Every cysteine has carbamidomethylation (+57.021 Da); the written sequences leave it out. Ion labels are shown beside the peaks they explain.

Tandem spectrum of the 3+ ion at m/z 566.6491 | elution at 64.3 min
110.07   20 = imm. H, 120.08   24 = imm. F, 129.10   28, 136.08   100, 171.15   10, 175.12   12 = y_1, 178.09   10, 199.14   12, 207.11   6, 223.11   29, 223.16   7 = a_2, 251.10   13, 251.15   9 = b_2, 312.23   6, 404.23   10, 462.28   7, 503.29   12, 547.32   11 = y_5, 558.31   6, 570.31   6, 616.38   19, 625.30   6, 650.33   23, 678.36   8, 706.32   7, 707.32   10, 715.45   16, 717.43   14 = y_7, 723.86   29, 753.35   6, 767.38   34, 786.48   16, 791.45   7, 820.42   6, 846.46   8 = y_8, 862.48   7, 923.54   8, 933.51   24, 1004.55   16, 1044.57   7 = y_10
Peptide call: HLQKFPTEGLSSVVR
Assignment confidence: probable
PTMs: none | Chemical formula: C76H124N22O22 | Mass error: -0.3 ppm | Intensity explained: 18% | From protein: von Willebrand factor A domain-containing protein 8 (Vwa8, Q8CC88) | Protein's organism: Mus musculus | Order not fixed by the main ion series: H1-L2, Q3-F5, P6-T7, G9-L10, S11-V14
Probable co-eluting peptide: YSFCTDHAVLVQTR (3+, m/z 566.28): 251.10 b_2, 404.23 y_3, 503.29 y_4, 616.38 y_5, 786.48 y_7, 923.54 y_8

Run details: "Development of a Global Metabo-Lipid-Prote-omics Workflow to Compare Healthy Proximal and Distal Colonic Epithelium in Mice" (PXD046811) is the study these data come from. Taxon: Mus musculus. Sample conditions: genotype: wild type; health: healthy. Digest: trypsin. Precursors were fragmented using HCD; instrument: Q Exactive HF-X.